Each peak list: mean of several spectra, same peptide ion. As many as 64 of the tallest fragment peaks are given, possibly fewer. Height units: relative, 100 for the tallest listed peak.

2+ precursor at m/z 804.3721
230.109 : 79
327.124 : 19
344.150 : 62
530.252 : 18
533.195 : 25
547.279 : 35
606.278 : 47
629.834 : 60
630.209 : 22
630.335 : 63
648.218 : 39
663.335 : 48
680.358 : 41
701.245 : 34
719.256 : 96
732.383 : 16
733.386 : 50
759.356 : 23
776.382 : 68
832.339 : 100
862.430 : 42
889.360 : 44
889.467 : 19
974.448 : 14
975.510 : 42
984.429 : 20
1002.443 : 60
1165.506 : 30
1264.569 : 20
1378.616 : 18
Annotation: 230.109 y2, 344.150 y3, 606.278 y5, 776.382 y7, 889.467 y8, 533.195 b5, 648.218 b6, 719.256 b7, 832.339 b8, 889.360 b9, 1002.443 b10, 1165.506 b11, 1264.569 b12, 1378.616 b13, 327.124 y3-NH3, 759.356 y7-NH3, 630.209 b6-H2O, 701.245 b7-H2O, 984.429 b10-H2O, 974.448 a10
Best match: SGDC[Carbamidomethyl]LDAIGLYVNPN (high, 99%)
Modified residues: carbamidomethylation on C4
Bond coverage: 9 of 14
Stretches of unproven order: S1-L5, P14-N15

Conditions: The origin of the sample is Zea mays. Fragmentation was carried out by CID.